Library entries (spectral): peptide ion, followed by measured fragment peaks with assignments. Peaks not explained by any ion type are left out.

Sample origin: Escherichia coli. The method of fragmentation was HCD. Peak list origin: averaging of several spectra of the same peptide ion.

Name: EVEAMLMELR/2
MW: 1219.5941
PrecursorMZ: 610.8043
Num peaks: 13
175.119 47 y1
201.124 100 a2
211.108 38 b2-H2O
229.118 24 b2
288.203 48 y2
340.151 41 b3-H2O
411.188 43 b4-H2O
417.245 21 y3
548.288 51 y4
661.371 73 y5
792.411 60 y6
863.449 61 y7
992.492 66 y8
Posterior probability: 0.99

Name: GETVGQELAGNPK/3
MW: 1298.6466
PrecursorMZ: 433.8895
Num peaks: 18
101.071 37 immonium Q
102.055 48 immonium E
129.102 84 y1-H2O
130.086 24 y1-NH3
147.113 46 y1
159.077 52 a2
187.071 42 b2
226.155 17 y2-H2O
244.166 90 y2
270.108 24 b3-H2O
288.119 18 b3
341.182 19 y3-NH3
369.176 16 b4-H2O
415.230 42 y4
486.267 100 y5
599.350 25 y6
728.392 15 y7
913.474 15 y9
Posterior probability: 0.99

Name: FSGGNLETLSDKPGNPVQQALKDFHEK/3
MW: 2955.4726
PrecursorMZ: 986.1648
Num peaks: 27
207.114 21 y3++
446.168 34 b5-NH3
463.197 25 b5
559.257 25 b6-NH3
560.285 46 y4
576.282 30 b6
675.311 30 y5
720.387 25 y12++
803.412 23 y6
854.449 61 y15++
908.143 20 y25+++
908.463 45 y25+++ isotope
918.494 58 y16++
937.148 29 y26+++
976.015 22 y17++
980.163 34 prec-H2O+++
1019.525 82 y18++
1076.066 44 y19++
1115.588 31 y9
1126.602 97 y20++
1182.110 39 y21-H2O++
1191.120 100 y21++
1226.619 26 y10-NH3
1243.648 27 y10
1247.652 28 y22++
1439.759 31 y12
1707.881 25 y15
Posterior probability: 0.99

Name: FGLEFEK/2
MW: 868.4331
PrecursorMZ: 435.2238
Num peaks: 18
120.081 100 immonium F
129.102 5 y1-H2O
130.086 5 y1-NH3
143.118 3 int. GL-CO
147.113 8 y1
171.113 4 int. GL
177.102 7 a2
205.098 10 b2
243.135 3 int. LE
258.146 4 y2-H2O
276.156 5 y2
300.155 3 int. GLE
423.222 10 y3
447.223 2 b4
534.260 4 y4-H2O
552.267 8 y4
665.354 13 y5
722.370 37 y6
Posterior probability: 0.99